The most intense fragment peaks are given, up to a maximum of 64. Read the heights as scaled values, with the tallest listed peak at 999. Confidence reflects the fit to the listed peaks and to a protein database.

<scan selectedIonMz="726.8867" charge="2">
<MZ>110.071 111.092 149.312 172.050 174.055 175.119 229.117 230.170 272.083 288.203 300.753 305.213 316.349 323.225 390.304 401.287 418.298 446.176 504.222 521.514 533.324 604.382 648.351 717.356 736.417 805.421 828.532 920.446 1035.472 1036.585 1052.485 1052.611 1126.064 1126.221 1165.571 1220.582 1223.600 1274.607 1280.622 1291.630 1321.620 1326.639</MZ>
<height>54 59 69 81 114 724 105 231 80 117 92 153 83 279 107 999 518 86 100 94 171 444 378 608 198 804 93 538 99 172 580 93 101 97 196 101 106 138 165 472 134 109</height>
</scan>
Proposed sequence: [TMTpro]-LDDAW[Dioxidation]DLLR
Certainty: fairly confident
PTMs: a TMTpro tag on the N-terminus and dioxidation on W5
Molecular formula: C58[13C]7H102N14[15N]2O21
Theoretical neutral mass: 1451.7581 Da
Mass error: +0.5 ppm
Matched intensity: 61%
Backbone bonds with an ion: 6 of 8
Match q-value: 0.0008
Protein's organism: Mus musculus
Labelled peaks: 175.119 = y1, 229.117 = int. DL, 288.203 = y2, 305.213 = whole tag, 390.304 = a1, 401.287 = y3, 418.298 = b1, 533.324 = b2, 648.351 = b3, 717.356 = y5-17, 805.421 = y6, 920.446 = y7, 1035.472 = y8, 1052.485 = b6, 1165.571 = b7

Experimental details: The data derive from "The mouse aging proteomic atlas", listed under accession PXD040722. The sample under study is from Mus musculus. The proteins underwent trypsin digestion. The mass spectrometer was Orbitrap Fusion Lumos.